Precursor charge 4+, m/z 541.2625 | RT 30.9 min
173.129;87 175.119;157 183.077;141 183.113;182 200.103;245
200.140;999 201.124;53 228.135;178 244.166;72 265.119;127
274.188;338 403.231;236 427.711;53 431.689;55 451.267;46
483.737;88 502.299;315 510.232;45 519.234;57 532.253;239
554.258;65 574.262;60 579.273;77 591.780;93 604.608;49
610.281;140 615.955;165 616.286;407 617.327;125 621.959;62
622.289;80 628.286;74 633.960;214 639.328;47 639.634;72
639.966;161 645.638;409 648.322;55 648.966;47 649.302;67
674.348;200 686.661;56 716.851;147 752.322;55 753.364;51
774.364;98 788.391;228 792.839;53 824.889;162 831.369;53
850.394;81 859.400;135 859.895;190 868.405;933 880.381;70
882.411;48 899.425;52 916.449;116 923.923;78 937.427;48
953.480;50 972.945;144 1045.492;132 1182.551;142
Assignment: NIAQSTDHLHEQNGDVEVR (99%)
Precursor mass error: +2.8 ppm | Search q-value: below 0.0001 | Residues the ladder does not order: N1-I2
Marked peaks: 175.119: y1, 274.188: y2, 403.231: y3, 502.299: y4, 617.327: y5, 674.348: y6, 788.391: y7, 916.449: y8, 1045.492: y9, 1182.551: y10, 591.780: y10^2, 648.322: y11^2, 716.851: y12^2, 774.364: y13^2, 824.889: y14^2, 868.405: y15^2, 579.273: y15^3, 621.959: y16^3, 645.638: y17^3, 228.135: b2, 899.425: y8-17, 859.400: y15-18^2, 859.895: y15-17^2, 923.923: y16-17^2, 200.140: a2, 200.103: AQ internal, 622.289: y16^3 13C

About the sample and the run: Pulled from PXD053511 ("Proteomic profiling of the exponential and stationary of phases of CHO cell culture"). The material is from Cricetulus griseus. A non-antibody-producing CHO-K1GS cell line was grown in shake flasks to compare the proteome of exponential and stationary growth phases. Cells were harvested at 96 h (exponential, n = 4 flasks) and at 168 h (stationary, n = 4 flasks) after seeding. Conditions of this sample: strain: CHO-K1GS (non-antibody producing); material: cell pellet; medium: CD FortiCHO with 4 mM L-glutamine; treatment: cycloheximide before harvest; dose: 100 µg/ml for 5 min; time: 96 h (exponential phase). The sample was digested using trypsin. Instrument: Orbitrap Eclipse, HCD.